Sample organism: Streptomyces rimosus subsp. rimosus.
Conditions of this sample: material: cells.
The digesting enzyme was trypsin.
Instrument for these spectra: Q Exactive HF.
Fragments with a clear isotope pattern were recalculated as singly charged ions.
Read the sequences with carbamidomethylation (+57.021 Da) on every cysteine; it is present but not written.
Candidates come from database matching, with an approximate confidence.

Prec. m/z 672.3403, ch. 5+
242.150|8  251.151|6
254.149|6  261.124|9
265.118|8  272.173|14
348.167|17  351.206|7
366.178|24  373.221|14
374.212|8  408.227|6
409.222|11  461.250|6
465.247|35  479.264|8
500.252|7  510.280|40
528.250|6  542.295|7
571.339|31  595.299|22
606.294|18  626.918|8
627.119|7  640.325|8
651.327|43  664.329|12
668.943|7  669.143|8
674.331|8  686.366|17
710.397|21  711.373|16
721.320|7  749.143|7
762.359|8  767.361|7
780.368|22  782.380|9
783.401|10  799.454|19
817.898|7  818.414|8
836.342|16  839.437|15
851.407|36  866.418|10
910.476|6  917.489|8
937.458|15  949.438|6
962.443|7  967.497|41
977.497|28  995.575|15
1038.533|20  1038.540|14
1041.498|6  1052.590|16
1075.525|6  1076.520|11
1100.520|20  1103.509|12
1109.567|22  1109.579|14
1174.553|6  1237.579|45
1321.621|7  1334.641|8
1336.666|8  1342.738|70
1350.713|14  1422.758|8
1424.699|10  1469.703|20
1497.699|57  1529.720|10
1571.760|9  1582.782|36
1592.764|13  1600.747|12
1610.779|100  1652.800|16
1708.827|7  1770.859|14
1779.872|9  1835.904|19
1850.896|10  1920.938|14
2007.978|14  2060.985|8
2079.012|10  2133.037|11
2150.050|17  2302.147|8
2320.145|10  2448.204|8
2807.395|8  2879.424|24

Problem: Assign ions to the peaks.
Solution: y2 (272.17) | y3 (373.22) | y4 (510.28) | y6 (710.40) | y9 (967.50) | y10 (1038.53) | y11 (1109.57) | y14 (1350.71) | y15^2 (711.37) | y20^3 (664.33) | y29 (2879.42) | b3 (366.18) | b4 (479.26) | b8 (839.44) | b9 (910.48) | b16 (1652.80) | b19 (2007.98) | b20 (2079.01) | b21 (2150.05) | b21^2 (1075.53) | b23 (2320.15) | b25 (2448.20) | b29^2 (1424.70) | y19-H2O^2 (937.46) | b3-H2O (348.17) | b4-H2O (461.25) | b15-H2O^2 (782.38) | b16-H2O^2 (817.90) | b20-H2O (2060.99) | b21-NH3 (2133.04) | b23-H2O (2302.15) | precursor-NH3^5 (668.94) | int(AAV) (242.15) | precursor-NH3^5 M+1 (669.14)

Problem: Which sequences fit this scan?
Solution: EVHLAFAAADRDAVDAFHAAAVAAGAESLHTPR (prob. 0.99)

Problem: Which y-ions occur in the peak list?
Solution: y2, y3, y4, y6, y9, y10, y11, y14, y15, y20 and y29.

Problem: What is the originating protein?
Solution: Glyoxalase-like domain protein (SRIMR7_06465, A0ABY3YUS9), residues 60 to 92.

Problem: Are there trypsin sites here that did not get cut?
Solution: Cleavage was missed after R11, for a total of 1.